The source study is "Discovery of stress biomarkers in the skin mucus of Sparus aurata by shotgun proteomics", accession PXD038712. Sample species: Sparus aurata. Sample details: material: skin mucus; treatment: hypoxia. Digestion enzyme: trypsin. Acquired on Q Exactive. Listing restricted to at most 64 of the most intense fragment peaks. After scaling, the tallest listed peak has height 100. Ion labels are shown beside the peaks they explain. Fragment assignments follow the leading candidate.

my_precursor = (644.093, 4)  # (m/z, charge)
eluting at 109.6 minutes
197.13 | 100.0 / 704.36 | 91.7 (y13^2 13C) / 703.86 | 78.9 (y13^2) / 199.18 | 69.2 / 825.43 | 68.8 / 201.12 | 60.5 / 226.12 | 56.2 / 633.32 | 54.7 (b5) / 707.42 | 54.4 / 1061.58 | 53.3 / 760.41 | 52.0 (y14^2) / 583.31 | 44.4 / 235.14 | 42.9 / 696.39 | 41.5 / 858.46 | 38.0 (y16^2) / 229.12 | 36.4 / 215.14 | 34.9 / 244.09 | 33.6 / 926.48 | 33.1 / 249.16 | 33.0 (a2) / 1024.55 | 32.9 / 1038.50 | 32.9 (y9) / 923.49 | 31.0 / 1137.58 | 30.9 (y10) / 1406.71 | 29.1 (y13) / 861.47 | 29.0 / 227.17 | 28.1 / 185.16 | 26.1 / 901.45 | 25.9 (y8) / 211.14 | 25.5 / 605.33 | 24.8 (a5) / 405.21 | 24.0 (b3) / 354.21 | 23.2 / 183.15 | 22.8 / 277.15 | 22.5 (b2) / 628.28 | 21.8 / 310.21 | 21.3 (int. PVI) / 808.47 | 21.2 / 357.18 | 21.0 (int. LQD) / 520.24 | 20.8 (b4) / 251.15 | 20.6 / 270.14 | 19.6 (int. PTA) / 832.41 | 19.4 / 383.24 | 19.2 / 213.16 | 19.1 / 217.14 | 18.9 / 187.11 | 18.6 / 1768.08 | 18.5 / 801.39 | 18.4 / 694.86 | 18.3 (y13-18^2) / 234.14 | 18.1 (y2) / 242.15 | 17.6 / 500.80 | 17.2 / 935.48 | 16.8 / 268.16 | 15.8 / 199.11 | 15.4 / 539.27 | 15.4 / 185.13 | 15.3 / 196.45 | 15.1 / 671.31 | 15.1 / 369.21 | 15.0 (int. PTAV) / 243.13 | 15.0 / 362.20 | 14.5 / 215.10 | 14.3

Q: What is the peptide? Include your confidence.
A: YLQDLPQPVIPTAVHAQMVHTSK (near certain, 99%)

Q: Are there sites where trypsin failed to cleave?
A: No missed sites.

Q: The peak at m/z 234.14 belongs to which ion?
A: The ion y2 gives the peak at m/z 234.14; it corresponds to the last 2 residues (SK), charge 1+.

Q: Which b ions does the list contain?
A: b2, b3, b4 and b5.

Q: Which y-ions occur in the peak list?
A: y2, y8, y9, y10, y13, y14 and y16.